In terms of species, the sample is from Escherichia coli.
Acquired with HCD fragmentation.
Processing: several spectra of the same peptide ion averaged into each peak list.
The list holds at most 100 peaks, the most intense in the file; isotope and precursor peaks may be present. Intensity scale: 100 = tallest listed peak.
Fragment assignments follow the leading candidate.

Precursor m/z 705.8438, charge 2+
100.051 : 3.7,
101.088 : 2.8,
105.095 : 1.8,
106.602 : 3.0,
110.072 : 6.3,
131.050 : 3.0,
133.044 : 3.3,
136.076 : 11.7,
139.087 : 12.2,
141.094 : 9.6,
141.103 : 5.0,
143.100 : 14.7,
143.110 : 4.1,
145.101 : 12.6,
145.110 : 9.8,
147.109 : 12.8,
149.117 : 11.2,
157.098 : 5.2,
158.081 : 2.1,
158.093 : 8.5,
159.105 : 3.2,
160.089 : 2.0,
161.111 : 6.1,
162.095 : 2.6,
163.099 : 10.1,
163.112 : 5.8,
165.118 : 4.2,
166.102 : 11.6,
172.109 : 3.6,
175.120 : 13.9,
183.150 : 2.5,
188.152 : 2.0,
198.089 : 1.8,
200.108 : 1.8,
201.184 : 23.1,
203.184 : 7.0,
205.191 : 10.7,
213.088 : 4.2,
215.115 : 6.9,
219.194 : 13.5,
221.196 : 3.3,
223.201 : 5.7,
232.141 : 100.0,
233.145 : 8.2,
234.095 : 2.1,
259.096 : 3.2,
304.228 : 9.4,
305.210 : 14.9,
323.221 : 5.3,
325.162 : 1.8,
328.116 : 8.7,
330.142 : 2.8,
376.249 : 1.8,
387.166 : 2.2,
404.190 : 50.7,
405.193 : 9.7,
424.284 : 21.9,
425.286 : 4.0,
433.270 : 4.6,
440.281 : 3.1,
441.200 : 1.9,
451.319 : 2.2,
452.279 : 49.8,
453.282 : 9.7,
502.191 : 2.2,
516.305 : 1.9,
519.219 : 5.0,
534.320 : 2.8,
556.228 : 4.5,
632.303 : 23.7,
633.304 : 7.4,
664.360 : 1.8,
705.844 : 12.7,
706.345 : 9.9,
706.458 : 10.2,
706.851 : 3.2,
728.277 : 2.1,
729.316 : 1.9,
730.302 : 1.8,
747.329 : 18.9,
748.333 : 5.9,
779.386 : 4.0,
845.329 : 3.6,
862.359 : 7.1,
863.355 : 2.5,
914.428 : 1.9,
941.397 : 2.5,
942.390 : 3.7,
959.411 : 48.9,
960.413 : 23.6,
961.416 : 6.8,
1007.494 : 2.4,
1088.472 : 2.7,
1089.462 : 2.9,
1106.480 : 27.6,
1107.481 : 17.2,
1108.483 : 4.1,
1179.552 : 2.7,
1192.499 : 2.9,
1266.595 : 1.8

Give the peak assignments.
175.120 y1, 232.141 y2, 404.190 y4, 519.219 y5, 632.303 y6, 747.329 y7, 862.359 y8, 959.411 y9, 452.279 b1, 664.360 b3, 779.386 b4, 1007.494 b6, 1179.552 b8, 158.093 y1-NH3, 215.115 y2-NH3, 330.142 y3-NH3, 387.166 y4-NH3, 502.191 y5-NH3, 729.316 y7-H2O, 730.302 y7-NH3, 845.329 y8-NH3, 941.397 y9-H2O, 942.390 y9-NH3, 424.284 a1, 705.844 p 2+, 213.088 int. PD, 328.116 int. PDD, 441.200 int. PDDL, 556.228 int. PDDLD, 305.210 whole tag, 233.145 y2 M+1, 405.193 y4 M+1, 425.286 a1 M+1, 453.282 b1 M+1, 633.304 y6 M+1, 706.345 p 2+ M+1, 706.851 p 2+ M+2, 748.333 y7 M+1, 863.355 y8 M+1, 960.413 y9 M+1, 961.416 y9 M+2

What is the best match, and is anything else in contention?
(itraq8)-FPDDLDGDGR
Conf.: secure, 99%
Other possibilities: none found